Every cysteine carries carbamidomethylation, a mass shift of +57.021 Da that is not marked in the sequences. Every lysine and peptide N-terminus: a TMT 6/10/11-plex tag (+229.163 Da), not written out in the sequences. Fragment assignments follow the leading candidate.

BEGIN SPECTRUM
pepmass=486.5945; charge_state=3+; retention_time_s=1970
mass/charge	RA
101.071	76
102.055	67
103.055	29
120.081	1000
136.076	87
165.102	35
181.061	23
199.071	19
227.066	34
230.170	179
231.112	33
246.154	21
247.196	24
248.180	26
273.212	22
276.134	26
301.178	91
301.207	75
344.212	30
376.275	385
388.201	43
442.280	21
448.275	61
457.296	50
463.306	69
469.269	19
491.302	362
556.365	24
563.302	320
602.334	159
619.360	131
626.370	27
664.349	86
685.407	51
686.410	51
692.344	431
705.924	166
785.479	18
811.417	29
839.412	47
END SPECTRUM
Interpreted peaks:
  376.275 y1
  491.302 y2
  246.154 y2++
  619.360 y3
  301.207 b1
  448.275 b2
  563.302 b3
  692.344 b4
  839.412 b5
  602.334 y3-NH3
  301.178 y3-H2O++
  273.212 a1
  664.349 a4
  811.417 a5
  276.134 int FQ
  101.071 immonium Q
  102.055 immonium E
  120.081 immonium F
  230.170 tag ion
Best match: AFDEFQDK
Confidence: 0.99
Modified residues: only the fixed ones | Molecular formula: C61[13C]8H102N12[15N]2O20 | Monoisotopic mass: 1456.7604 Da | Error: +0.9 ppm | Cleavages seen: 7 of 7 | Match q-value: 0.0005 | Neutral mass: 1456.762 Da

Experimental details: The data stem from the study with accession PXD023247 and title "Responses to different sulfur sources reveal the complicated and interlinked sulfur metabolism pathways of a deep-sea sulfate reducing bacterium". Origin (species): Oceanidesulfovibrio marinus. Sample details: run type: fraction series; strain: CS1; material: cells. Enzyme: trypsin. The spectra come from Q Exactive Plus, and fragmentation was by HCD.